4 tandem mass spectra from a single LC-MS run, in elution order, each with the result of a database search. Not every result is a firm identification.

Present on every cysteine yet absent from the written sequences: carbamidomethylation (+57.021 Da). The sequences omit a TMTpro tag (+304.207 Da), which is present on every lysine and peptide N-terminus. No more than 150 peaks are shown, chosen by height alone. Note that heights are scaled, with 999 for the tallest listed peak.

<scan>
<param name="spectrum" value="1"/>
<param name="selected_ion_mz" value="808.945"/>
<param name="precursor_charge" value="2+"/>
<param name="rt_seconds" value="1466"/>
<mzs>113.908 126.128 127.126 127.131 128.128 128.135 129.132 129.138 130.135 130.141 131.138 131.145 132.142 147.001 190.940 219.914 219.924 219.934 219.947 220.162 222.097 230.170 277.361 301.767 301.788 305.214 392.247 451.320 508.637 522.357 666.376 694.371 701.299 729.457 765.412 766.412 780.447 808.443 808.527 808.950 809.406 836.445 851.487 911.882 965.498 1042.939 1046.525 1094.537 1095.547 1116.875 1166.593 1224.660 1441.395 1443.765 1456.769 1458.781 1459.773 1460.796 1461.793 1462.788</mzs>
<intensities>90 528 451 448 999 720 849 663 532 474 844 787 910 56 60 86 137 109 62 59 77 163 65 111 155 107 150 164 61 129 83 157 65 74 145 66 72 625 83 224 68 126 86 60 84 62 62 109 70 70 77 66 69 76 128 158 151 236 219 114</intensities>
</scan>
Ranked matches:
* SSSQAAEEAK isolated at M+1 | very strong
Peak annotations:
y_1 451.320
y_2 522.357
y_4 780.447
y_5 851.487
y_9 1224.660
b_1 392.247
b_4 694.371
b_5 765.412
b_6 836.445
b_7 965.498
b_8 1094.537
a_4 666.376
precursor^2 808.443
intact tag 305.214
reporter 126.128
reporter 127.126
reporter 127.131
reporter 128.128
reporter 128.135
reporter 129.132
reporter 129.138
reporter 130.135
reporter 130.141
reporter 131.138
reporter 131.145
reporter 132.142
b_5 isotope 766.412
precursor^2 isotope 808.950
b_8 isotope 1095.547

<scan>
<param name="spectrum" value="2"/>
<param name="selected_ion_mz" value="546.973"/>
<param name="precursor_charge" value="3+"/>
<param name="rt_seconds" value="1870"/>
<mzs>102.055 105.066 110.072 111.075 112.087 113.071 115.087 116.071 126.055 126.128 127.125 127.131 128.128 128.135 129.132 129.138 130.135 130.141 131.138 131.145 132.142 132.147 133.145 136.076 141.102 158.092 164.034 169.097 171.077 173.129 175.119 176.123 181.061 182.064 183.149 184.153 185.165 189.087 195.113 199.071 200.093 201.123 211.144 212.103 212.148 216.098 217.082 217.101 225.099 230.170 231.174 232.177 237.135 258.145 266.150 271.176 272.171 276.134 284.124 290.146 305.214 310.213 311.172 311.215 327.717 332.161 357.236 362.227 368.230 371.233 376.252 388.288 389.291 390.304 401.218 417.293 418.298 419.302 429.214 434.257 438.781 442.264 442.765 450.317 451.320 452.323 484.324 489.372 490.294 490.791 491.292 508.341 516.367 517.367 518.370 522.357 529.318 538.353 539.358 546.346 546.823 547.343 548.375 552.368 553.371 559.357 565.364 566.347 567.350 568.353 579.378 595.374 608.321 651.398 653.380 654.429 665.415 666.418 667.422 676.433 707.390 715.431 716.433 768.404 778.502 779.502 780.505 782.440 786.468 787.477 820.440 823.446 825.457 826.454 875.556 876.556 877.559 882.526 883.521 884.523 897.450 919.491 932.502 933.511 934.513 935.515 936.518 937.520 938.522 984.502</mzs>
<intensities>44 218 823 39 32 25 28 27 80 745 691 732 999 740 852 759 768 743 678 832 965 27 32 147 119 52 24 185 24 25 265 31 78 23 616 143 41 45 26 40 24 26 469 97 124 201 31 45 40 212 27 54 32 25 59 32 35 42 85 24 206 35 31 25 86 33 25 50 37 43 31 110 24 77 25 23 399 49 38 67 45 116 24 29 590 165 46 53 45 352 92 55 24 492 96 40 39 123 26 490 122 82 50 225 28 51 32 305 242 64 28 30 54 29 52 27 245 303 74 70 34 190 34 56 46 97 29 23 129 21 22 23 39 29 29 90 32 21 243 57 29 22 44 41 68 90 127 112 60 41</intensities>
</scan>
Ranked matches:
* LVHSEDDSK isolated at M+1 | very strong
Peak annotations:
y_1 451.320
y_2 538.353
y_3 653.380
y_4 768.404
y_5 897.450
b_1 418.298
b_2 517.367
b_3 654.429
b_3^2 327.717
b_4^2 371.233
b_4-H2O^2 362.227
a_1 390.304
a_2 489.372
imm. E 102.055
imm. H 110.072
intact tag 305.214
reporter 126.128
reporter 127.125
reporter 127.131
reporter 128.128
reporter 128.135
reporter 129.132
reporter 129.138
reporter 130.135
reporter 130.141
reporter 131.138
reporter 131.145
reporter 132.142
reporter 132.147
reporter 133.145
imm. H isotope 111.075
b_1 isotope 419.302
y_1 isotope 452.323
b_2 isotope 518.370
y_2 isotope 539.358

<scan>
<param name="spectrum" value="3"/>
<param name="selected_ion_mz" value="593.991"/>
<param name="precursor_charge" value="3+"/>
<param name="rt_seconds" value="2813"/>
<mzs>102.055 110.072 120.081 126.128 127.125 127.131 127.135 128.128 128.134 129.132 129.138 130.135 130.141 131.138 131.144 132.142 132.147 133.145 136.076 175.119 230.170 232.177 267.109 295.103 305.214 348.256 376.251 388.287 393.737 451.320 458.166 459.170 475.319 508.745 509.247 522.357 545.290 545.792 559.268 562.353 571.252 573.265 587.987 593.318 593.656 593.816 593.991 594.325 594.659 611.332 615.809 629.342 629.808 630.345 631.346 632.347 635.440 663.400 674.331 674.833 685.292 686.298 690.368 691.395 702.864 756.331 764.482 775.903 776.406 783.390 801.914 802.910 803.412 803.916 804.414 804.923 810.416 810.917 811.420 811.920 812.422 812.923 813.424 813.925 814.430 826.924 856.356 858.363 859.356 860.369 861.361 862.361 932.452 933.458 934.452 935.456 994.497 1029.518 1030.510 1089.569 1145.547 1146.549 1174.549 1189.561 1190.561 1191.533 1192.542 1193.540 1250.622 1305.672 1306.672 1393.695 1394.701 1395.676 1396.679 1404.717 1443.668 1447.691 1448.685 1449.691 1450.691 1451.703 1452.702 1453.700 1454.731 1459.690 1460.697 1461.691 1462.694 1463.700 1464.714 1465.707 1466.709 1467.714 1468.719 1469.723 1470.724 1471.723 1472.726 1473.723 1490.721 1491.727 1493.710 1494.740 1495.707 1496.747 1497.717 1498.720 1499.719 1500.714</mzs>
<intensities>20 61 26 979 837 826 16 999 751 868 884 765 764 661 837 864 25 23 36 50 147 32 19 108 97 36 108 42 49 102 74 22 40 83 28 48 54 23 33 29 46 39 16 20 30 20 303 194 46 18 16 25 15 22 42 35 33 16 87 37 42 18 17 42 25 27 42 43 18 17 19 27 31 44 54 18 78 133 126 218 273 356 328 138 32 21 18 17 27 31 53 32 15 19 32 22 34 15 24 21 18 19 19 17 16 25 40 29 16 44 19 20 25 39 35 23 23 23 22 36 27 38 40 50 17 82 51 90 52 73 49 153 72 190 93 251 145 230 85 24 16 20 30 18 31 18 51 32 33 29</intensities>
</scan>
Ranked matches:
* AVSETSDELAK, carrying a sodium ion in place of a proton (+21.982 Da) at an undetermined site | weak
Peak annotations:
y_1 451.320
y_2 522.357
y_3 635.440
y_4 764.482
y_7 1089.569
y_7^2 545.290
y_10 1404.717
y_10^2 702.864
b_1 376.251
b_2 475.319
b_3 562.353
b_4 691.395
a_1 348.256
a_4 663.400
precursor-H2O^3 587.987
precursor^3 593.991
imm. E 102.055
intact tag 305.214
reporter 126.128
reporter 127.125
reporter 127.131
reporter 127.135
reporter 128.128
reporter 128.134
reporter 129.132
reporter 129.138
reporter 130.135
reporter 130.141
reporter 131.138
reporter 131.144
reporter 132.142
reporter 132.147
reporter 133.145
y_7^2 isotope 545.792
precursor^3 isotope 594.325
precursor^3 2nd isotope 594.659

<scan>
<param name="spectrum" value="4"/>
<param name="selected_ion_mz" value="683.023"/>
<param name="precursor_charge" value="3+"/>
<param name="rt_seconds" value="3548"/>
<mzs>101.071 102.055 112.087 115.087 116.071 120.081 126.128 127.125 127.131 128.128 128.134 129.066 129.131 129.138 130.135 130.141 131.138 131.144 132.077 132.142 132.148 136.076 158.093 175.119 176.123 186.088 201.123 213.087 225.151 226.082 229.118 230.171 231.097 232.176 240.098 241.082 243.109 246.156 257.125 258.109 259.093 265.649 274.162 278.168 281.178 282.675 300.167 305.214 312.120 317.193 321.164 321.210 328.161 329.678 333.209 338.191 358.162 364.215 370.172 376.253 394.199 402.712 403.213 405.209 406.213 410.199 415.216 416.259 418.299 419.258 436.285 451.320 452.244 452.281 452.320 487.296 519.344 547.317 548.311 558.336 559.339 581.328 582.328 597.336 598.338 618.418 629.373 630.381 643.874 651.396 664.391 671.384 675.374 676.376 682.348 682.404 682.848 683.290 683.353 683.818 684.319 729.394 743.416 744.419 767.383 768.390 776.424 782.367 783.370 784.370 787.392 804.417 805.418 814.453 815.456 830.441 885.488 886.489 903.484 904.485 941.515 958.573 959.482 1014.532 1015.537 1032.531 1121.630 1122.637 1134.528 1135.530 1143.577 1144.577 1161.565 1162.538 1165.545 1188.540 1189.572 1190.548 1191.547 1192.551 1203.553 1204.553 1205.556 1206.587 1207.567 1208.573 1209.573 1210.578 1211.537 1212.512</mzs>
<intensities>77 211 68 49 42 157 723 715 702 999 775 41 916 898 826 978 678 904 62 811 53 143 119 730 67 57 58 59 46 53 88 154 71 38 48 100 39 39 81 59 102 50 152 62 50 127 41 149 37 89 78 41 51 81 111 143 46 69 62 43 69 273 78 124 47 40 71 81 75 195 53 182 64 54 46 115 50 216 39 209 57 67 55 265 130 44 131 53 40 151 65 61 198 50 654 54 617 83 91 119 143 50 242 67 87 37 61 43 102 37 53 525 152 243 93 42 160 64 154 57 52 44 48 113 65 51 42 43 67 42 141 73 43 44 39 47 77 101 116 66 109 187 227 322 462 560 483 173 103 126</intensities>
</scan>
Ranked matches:
* NQQEVEEAANAAAVAAR isolated at M+1 | very strong
Peak annotations:
y_1 175.119
y_2 246.156
y_3 317.193
y_4 416.259
y_5 487.296
y_6 558.336
y_7 629.373
y_8 743.416
y_9 814.453
y_10 885.488
y_11 1014.532
y_12 1143.577
b_1 419.258
b_2 547.317
b_3 675.374
b_4 804.417
b_5 903.484
b_6 1032.531
b_7 1161.565
y_1-NH3 158.093
y_3-NH3 300.167
b_4-NH3 787.392
a_4 776.424
internal-AAN 257.125
internal-AANA 328.161
internal-EVE 358.162
imm. Q 101.071
imm. E 102.055
imm. R-NH3 112.087
intact tag 305.214
reporter 126.128
reporter 127.125
reporter 127.131
reporter 128.128
reporter 128.134
reporter 129.131
reporter 129.138
reporter 130.135
reporter 130.141
reporter 131.138
reporter 131.144
reporter 132.142
reporter 132.148
y_1 isotope 176.123
y_6 isotope 559.339
y_7 isotope 630.381
b_3 isotope 676.376
y_8 isotope 744.419
b_4 isotope 805.418
y_9 isotope 815.456
y_10 isotope 886.489
b_5 isotope 904.485
y_11 isotope 1015.537
y_12 isotope 1144.577

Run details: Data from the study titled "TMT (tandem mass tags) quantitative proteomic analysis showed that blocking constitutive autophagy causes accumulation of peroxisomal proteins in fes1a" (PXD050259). Sample species: Arabidopsis thaliana. Experimental condition: material: seedlings; medium: MS solid medium. Protein digestion was performed with trypsin. Data were collected with HCD fragmentation on Q Exactive HF.